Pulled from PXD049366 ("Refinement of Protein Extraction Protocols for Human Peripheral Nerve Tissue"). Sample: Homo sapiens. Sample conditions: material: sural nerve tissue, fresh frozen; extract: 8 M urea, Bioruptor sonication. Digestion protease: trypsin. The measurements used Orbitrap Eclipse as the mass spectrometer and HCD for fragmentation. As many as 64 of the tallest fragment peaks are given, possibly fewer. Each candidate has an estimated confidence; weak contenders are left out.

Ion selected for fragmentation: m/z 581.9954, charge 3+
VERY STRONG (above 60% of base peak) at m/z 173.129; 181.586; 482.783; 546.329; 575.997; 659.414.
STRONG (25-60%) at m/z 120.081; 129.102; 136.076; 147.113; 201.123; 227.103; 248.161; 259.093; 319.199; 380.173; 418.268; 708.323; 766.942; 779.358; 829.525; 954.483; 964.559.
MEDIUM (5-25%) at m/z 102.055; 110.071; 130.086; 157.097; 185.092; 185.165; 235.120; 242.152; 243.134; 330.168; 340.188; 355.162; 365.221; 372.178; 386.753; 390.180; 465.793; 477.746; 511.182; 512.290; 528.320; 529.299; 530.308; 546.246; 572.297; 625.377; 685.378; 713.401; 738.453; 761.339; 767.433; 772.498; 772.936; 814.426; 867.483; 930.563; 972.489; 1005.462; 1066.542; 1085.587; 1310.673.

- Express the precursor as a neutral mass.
  It is 1742.964 Da, since (m/z − 1.00728) × 3 gives that value.

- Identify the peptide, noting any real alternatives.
  #1 TVEELLETGLIQVATK	high, 99%

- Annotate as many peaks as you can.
  Imm-E = 102.055 | y1-H2O = 129.102 | y1-NH3 = 130.086 | y1 = 147.113 | a2 = 173.129 | b2 = 201.123 | internal IQ = 242.152 | internal EL = 243.134 | y2 = 248.161 | internal EE = 259.093 | y3 = 319.199 | b3 = 330.168 | internal EEL = 372.178 | y7++ = 386.753 | y4 = 418.268 | y9++ = 465.793 | y5-H2O = 528.320 | y5-NH3 = 529.299 | y10++ = 530.308 | y5 = 546.329 | b5 = 572.297 | precursor-H2O+++ = 575.997 | y6 = 659.414 | b6 = 685.378 | y7 = 772.498 | b7 = 814.426 | y8 = 829.525 | y9 = 930.563 | b9-H2O = 954.483 | b9 = 972.489 | b10 = 1085.587
Another precursor seems to contribute: HPYFYAPELLFFAK, charge 3, m/z 581.63; its peaks: b2 = 235.120 | y3 = 365.221 | y4 = 512.290 | y5 = 625.377 | b5 = 708.323 | b6 = 779.358 | y8 = 964.559